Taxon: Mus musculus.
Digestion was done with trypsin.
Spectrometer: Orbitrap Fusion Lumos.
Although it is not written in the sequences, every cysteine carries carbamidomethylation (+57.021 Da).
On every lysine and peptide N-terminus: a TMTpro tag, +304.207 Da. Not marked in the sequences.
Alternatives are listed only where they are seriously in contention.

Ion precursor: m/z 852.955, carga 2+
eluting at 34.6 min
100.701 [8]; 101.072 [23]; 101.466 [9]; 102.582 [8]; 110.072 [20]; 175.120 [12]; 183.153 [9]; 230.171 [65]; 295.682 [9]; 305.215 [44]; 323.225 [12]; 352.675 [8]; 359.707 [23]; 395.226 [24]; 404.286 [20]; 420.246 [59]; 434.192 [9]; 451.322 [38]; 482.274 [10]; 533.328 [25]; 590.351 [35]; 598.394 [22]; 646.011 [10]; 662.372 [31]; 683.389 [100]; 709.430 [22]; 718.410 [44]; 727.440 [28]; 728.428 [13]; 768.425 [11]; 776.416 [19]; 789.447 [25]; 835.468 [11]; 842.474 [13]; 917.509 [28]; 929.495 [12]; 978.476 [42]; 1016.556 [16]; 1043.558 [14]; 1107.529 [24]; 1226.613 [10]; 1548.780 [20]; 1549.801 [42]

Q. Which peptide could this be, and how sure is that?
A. DLENSDEFK
Confidence: very high

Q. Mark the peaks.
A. [(305.215, "cleaved tag"), (420.246, "b1+"), (451.322, "y1+"), (533.328, "b2+"), (598.394, "y2+"), (662.372, "b3+"), (709.430, "y3-H2O+"), (727.440, "y3+"), (776.416, "b4+"), (842.474, "y4+"), (929.495, "y5+"), (978.476, "b6+"), (1043.558, "y6+"), (1107.529, "b7+")]

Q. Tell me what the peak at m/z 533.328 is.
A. Identity of m/z 533.328: b2+ - the first 2 residues (DL), charge 1+.

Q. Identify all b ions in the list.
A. b1, b2, b3, b4, b6 and b7.

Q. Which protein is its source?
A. BMP/retinoic acid-inducible neural-specific protein 1 (Brinp1, Q920P3), residues 303 to 311.

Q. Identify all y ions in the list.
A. y1, y2, y3, y4, y5 and y6.